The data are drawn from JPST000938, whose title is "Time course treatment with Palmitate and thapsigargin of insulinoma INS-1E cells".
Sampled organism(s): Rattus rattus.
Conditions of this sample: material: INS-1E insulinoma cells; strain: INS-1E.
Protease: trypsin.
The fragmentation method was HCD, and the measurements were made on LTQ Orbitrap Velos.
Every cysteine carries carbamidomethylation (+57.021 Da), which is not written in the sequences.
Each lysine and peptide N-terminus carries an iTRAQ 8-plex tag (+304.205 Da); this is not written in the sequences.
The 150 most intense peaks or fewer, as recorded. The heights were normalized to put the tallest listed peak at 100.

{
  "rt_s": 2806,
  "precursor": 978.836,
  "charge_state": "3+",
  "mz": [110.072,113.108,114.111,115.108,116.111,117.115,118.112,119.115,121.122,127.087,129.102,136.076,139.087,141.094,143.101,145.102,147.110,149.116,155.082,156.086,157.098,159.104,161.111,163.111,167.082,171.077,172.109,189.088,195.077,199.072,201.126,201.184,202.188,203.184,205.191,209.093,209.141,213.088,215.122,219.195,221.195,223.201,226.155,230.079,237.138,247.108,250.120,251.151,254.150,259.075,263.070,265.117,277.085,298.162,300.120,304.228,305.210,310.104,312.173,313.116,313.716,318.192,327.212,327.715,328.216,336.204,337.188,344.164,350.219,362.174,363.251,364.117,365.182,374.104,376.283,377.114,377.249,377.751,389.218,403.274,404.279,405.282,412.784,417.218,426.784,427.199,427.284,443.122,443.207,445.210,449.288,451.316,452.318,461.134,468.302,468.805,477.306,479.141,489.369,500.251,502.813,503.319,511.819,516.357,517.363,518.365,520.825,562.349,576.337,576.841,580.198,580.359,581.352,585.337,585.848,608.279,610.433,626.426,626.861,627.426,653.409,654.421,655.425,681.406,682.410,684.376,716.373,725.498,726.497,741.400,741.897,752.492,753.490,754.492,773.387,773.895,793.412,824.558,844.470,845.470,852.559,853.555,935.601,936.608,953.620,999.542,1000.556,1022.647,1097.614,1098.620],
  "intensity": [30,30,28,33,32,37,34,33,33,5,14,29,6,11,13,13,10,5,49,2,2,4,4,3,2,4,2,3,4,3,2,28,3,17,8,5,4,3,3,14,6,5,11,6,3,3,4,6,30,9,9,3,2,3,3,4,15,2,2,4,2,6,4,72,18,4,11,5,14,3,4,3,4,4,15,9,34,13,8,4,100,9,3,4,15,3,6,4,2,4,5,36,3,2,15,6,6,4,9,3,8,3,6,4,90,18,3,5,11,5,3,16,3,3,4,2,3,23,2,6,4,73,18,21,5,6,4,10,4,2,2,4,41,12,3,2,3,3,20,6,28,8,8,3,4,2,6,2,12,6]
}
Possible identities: {"VIHVVTSEM(+15.99)DNYEPGVYTEK": 0.99}
Formula: C116[13C]14H204N30[15N]2O42S
Share of listed intensity explained: 80%
Backbone bonds with an ion: 16 of 19
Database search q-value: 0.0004
Precursor neutral mass: 2933.486 Da
Labelled peaks: immonium H at 110.072 | reporter at 113.108 | reporter at 114.111 | reporter at 115.108 | reporter at 116.111 | reporter at 117.115 | reporter at 118.112 | reporter at 119.115 | reporter at 121.122 | internal PG-CO at 127.087 | internal GV-CO at 129.102 | immonium Y at 136.076 | internal PG at 155.082 | internal PG isotope at 156.086 | internal GV at 157.098 | internal TS-H2O at 171.077 | internal TS at 189.088 | internal VT at 201.126 | internal HV-CO at 209.141 | internal DN at 230.079 | internal HV at 237.138 | internal YT-H2O at 247.108 | internal IH at 251.151 | internal PGV at 254.150 | internal EM(+15.99)-H2O at 259.075 | internal M(+15.99)D at 263.070 | internal YT at 265.117 | internal EM(+15.99) at 277.085 | tag ion at 305.210 | b3++ at 327.715 | b3++ isotope at 328.216 | internal HVV at 336.204 | internal IHV at 350.219 | internal SEM(+15.99) at 364.117 | a1 at 376.283 | internal M(+15.99)DN at 377.114 | b4++ at 377.249 | b4++ isotope at 377.751 | b1 at 404.279 | b1 isotope at 405.282 | internal PGVY at 417.218 | b5++ at 426.784 | b5++ isotope at 427.284 | internal IHVV at 449.288 | y1 at 451.316 | y1 isotope at 452.318 | b6-H2O++ at 468.302 | b6-H2O++ isotope at 468.805 | b6++ at 477.306 | internal SEM(+15.99)D at 479.141 | a2 at 489.369 | b7-H2O++ at 511.819 | b2 at 517.363 | b2 isotope at 518.365 | b7++ at 520.825 | y2-H2O at 562.349 | b8-H2O++ at 576.337 | b8-H2O++ isotope at 576.841 | y2 at 580.359 | y2 isotope at 581.352 | b8++ at 585.337 | b8++ isotope at 585.848 | a3 at 626.426 | a3 isotope at 627.426 | b3 at 654.421 | b3 isotope at 655.425 | y3 at 681.406 | y3 isotope at 682.410 | b10++ at 716.373 | a4 at 725.498 | a4 isotope at 726.497 | b4 at 753.490 | b4 isotope at 754.492 | b11++ at 773.387 | b11++ isotope at 773.895 | a5 at 824.558 | y4 at 844.470 | y4 isotope at 845.470 | b5 at 852.559 | b5 isotope at 853.555 | b6-H2O at 935.601 | b6-H2O isotope at 936.608 | y6 at 1000.556 | y7 at 1097.614 | y7 isotope at 1098.620